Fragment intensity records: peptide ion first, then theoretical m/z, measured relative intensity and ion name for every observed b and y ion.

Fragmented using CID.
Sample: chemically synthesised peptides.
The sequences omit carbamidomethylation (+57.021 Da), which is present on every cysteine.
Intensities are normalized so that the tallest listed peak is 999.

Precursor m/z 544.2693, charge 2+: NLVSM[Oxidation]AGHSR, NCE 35
175.119 30 y1
228.134 220 b2
262.151 110 y2
327.203 350 b3
337.656 20 y6²⁺
381.172 120 y7²⁺
399.210 140 y3
413.697 10 b8²⁺
414.235 30 b4
430.706 559 y8²⁺
456.231 150 y4
457.213 50 b9²⁺
487.248 140 y9²⁺
527.268 420 y5
561.270 20 b5
632.307 40 b6
674.304 110 y6
689.329 10 b7
761.336 999 y7
826.388 120 b8
860.404 549 y8
913.420 40 b9

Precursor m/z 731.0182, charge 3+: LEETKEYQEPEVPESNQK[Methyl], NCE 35
243.134 30 b2
358.682 200 y6²⁺
372.177 20 b3
403.230 20 y3
408.217 50 y7²⁺
473.224 20 b4
490.262 50 y4
511.245 20 b8²⁺
521.264 420 y9²⁺
575.767 80 b9²⁺
585.786 40 y10²⁺
601.319 50 b5
619.305 30 y5
624.293 50 b10²⁺
649.815 40 y11²⁺
688.814 270 b11²⁺
716.357 999 y6
786.875 10 b13²⁺
795.868 30 y13²⁺
815.426 100 y7
859.915 10 y14²⁺
893.425 50 b7
894.912 20 b15²⁺
910.439 50 y15²⁺
944.468 30 y8
974.960 280 y16²⁺
1021.484 100 b8
1039.482 20 y17²⁺
1041.521 210 y9
1150.526 360 b9
1170.564 20 y10
1376.622 30 b11
1475.690 70 b12

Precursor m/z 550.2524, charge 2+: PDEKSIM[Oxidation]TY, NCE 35
182.081 450 y1
213.087 210 b2
235.616 10 b4²⁺
279.132 30 b5²⁺
283.129 440 y2
342.130 170 b3
409.192 60 b7²⁺
430.164 160 y3
444.213 30 y7²⁺
459.715 999 b8²⁺
470.225 270 b4
501.726 40 y8²⁺
543.248 20 y4
557.257 30 b5
630.280 100 y5
670.341 190 b6
758.375 100 y6
817.376 500 b7
887.418 240 y7
918.424 220 b8
1002.445 160 y8

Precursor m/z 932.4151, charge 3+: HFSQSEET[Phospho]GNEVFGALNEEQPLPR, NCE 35
272.172 120 y2
294.132 60 b5²⁺
305.687 10 y5²⁺
370.208 30 y6²⁺
372.167 10 b3
385.256 50 y3
423.175 20 b7²⁺
434.730 10 y7²⁺
482.309 879 y4
491.751 20 y8²⁺
500.225 80 b4
513.682 30 b8²⁺
542.193 30 b9²⁺
548.293 40 y9²⁺
583.812 30 y10²⁺
587.257 40 b5
599.214 50 b10²⁺
610.367 250 y5
612.323 60 y11²⁺
663.735 160 b11²⁺
685.857 100 y12²⁺
713.270 120 b12²⁺
716.300 50 b6
735.391 60 y13²⁺
739.410 260 y6
786.804 80 b13²⁺
799.912 200 y14²⁺
815.315 110 b14²⁺
845.342 80 b7
850.833 230 b15²⁺
856.934 100 y15²⁺
868.452 360 y7
885.444 100 y16²⁺
907.375 300 b16²⁺
964.397 80 b17²⁺
975.951 30 y17²⁺
982.495 310 y8
1026.356 30 b8
1028.918 190 b18²⁺
1040.473 30 y18²⁺
1083.378 30 b9
1093.439 200 b19²⁺
1095.579 110 y9
1104.994 30 y19²⁺
1148.510 180 y20²⁺
1157.468 999 b20²⁺
1166.616 40 y10
1197.421 60 b10
1205.995 260 b21²⁺
1212.539 20 y21²⁺
1223.638 130 y11
1256.055 30 y22²⁺
1262.537 659 b22²⁺
1311.063 50 b23²⁺
1326.463 90 b11
1329.590 20 y23²⁺
1370.706 100 y12
1425.532 140 b12
1469.775 20 y13
1572.600 70 b13
1700.659 20 b15
1813.743 20 b16

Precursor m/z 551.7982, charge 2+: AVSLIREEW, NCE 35
171.113 130 b2
205.097 370 y1
258.145 100 b3
334.140 30 y2
371.229 120 b4
385.232 30 b7²⁺
423.229 10 y6²⁺
449.753 90 b8²⁺
463.182 50 y3
466.745 350 y7²⁺
484.313 190 b5
516.280 40 y8²⁺
619.283 460 y4
640.414 140 b6
732.367 539 y5
769.457 130 b7
845.452 130 y6
898.499 999 b8
932.484 929 y7

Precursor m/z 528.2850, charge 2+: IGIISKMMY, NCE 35
171.113 50 b2
182.081 539 y1
284.197 290 b3
286.632 30 y4²⁺
306.708 10 b6²⁺
313.122 110 y2
330.148 30 y5²⁺
372.228 30 b7²⁺
386.690 30 y6²⁺
397.281 270 b4
437.748 380 b8²⁺
443.232 240 y7²⁺
444.162 70 y3
471.743 639 y8²⁺
484.313 120 b5
572.257 120 y4
612.408 40 b6
659.289 699 y5
743.448 160 b7
772.373 529 y6
874.489 999 b8
885.457 170 y7
942.479 180 y8

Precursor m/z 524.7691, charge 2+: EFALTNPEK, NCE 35
244.129 30 y4²⁺
276.155 20 y2
277.118 40 b2
348.155 40 b3
351.195 20 y6²⁺
373.208 230 y3
460.248 40 y8²⁺
461.239 50 b4
487.251 420 y4
562.287 20 b5
588.299 999 y5
676.330 40 b6
701.383 190 y6
772.420 180 y7
773.383 70 b7
902.425 30 b8